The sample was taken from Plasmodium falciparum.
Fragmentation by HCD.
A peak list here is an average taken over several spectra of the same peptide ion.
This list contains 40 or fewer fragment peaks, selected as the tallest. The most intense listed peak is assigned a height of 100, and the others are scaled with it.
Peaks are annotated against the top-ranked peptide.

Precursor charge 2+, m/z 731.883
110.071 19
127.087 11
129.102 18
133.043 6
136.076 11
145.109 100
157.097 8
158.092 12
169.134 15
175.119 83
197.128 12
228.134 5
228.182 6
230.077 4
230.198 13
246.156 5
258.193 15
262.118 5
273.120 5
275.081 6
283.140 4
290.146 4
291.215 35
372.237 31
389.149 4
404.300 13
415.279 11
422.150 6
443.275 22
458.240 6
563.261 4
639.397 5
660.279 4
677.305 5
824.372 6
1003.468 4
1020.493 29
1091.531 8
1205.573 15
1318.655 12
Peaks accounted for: 145.109 intact tag; 175.119 y1; 372.237 b2; 1020.493 y8; 443.275 b3; 258.193 b1; 169.134 int PV-CO; 1205.573 y10; 230.198 a1; 197.128 int PV; 158.092 y1-NH3; 415.279 a3; 1091.531 y9; 133.043 immonium C(cam); 824.372 y6; 458.240 int PVFN; 275.081 int NC(+57.02); 422.150 int FNC(+57.02); 639.397 b5; 262.118 int FN; 273.120 y2-NH3; 677.305 y5; 660.279 y5-NH3; 563.261 y4; 290.146 y2; 283.140 int NAP; 389.149 int C(+57.02)LD; 1003.468 y8-NH3
Plausible peptides:
  (+144.10)-INAPVFNC(+57.02)LDR (99%)
Modified residues: an iTRAQ 4-plex tag on the N-terminus and carbamidomethylation on C8; Calculated mass: 1461.7520 Da